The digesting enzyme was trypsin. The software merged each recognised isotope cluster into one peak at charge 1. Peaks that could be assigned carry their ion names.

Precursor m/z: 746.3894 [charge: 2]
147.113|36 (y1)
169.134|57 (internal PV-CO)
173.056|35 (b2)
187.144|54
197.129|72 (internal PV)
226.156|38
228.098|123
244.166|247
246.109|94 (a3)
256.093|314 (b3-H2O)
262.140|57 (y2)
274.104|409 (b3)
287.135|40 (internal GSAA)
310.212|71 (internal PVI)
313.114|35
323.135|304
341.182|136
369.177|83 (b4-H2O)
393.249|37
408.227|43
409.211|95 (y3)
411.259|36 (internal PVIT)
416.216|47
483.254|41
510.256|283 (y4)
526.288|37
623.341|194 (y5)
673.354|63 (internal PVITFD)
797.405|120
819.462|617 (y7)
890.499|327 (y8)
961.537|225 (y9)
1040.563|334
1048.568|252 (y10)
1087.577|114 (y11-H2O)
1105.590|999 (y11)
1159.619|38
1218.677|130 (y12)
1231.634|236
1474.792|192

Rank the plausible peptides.
DGTIGSAAPVITFDK [firm, 99%]

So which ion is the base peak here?
The peak at m/z 1105.590 comes from y11, that is, the last 11 residues (GSAAPVITFDK), charge 1+.

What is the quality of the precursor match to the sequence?
The expected m/z is 746.3881, making the error +1.7 ppm.

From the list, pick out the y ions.
y1, y2, y3, y4, y5, y7, y8, y9, y10, y11 and y12.

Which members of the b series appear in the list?
b2 and b3.